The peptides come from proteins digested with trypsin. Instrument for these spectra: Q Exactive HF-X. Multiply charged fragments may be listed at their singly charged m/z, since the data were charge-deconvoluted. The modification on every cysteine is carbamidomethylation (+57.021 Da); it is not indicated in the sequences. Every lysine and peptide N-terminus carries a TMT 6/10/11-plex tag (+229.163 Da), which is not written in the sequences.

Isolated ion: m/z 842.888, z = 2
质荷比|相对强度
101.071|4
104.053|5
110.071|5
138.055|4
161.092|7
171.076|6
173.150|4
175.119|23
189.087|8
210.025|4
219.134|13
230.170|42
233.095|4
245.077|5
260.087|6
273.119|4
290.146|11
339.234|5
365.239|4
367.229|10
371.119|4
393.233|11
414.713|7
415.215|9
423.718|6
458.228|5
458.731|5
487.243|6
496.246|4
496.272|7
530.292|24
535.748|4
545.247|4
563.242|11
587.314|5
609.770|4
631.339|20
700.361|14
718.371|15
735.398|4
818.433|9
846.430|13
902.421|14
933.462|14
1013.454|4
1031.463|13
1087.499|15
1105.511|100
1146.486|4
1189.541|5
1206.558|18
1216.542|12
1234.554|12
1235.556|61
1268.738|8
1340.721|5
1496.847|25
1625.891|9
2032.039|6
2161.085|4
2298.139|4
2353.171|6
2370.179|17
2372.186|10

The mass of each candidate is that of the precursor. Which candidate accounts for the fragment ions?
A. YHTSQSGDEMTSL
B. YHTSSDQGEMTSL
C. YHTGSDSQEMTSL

A (YHTSQSGDEMTSL).

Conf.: 0.99
Explained peaks: 219.134 [y(2)], 393.233 [b(1)], 530.292 [b(2)], 631.339 [b(3)], 718.371 [b(4)], 846.430 [b(5)], 933.462 [b(6)], 1105.511 [b(8)], 1234.554 [b(9)], 700.361 [b(4)-H2O], 458.228 [b(6)-H2O++], 1087.499 [b(8)-H2O], 1216.542 [b(9)-H2O], 365.239 [a(1)], 818.433 [a(5)], 1206.558 [a(9)], 260.087 [internal SGD], 273.119 [internal QSG], 101.071 [Q immonium], 104.053 [M immonium], 110.071 [H immonium], 230.170 [tag ion], 458.731 [b(6)-H2O++ isotope]